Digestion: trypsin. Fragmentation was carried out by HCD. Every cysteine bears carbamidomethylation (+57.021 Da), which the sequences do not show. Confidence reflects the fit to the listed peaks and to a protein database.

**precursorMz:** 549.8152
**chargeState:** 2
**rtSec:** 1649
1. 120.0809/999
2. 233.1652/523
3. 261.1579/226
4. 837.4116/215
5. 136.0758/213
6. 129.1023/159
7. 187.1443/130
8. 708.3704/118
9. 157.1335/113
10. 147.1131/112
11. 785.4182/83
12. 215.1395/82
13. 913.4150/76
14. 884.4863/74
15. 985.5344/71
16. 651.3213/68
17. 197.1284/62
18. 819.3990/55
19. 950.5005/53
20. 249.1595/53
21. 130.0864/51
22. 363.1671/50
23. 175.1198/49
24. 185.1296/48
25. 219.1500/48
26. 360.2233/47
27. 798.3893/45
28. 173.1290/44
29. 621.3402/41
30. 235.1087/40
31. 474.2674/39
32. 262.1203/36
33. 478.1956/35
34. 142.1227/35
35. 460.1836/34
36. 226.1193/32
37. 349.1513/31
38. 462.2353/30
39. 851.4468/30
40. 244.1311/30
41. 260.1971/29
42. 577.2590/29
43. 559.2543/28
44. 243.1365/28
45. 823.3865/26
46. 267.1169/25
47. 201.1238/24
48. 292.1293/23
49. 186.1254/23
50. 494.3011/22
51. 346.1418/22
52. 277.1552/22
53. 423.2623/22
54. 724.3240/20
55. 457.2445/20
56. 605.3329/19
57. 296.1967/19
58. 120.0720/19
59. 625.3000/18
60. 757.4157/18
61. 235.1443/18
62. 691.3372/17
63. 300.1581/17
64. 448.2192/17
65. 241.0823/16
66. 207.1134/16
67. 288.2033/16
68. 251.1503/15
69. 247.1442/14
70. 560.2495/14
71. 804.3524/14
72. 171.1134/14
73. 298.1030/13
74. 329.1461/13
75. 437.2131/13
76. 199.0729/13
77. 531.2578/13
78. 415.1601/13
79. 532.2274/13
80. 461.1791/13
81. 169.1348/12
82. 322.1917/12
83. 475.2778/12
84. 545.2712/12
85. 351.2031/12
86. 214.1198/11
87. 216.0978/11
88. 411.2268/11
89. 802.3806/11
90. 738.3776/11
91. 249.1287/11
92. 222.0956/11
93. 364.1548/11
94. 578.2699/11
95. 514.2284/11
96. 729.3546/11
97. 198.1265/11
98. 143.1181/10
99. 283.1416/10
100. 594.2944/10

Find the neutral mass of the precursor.
Subtract 1.00728 from the m/z and multiply the result by 2: 1097.616 Da.

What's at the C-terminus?
K, that is, lysine.

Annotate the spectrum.
y1 +K = 147.1131; y2 +I = 260.1971; y3 +Y = 423.2623; y4 +A = 494.3011; y6 +YQ = 785.4182; y7 +V = 884.4863; y8 +T = 985.5344; b2 +IT = 215.1395; b5 +VYQ = 605.3329; y1-H2O = 129.1023; y1-NH3 = 130.0864; b2-H2O = 197.1284; b3-H2O = 296.1967; a2 = 187.1443; immonium Y = 136.0758

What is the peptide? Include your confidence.
ITVYQAYIK, 0.99
Likely also present: FLESFNVNK, 2+, precursor 549.29. Ions: b2 = 261.1579; y3 = 360.2233; y4 = 474.2674; y5 = 621.3402; y6 = 708.3704; b7 = 837.4116; y8 = 950.5005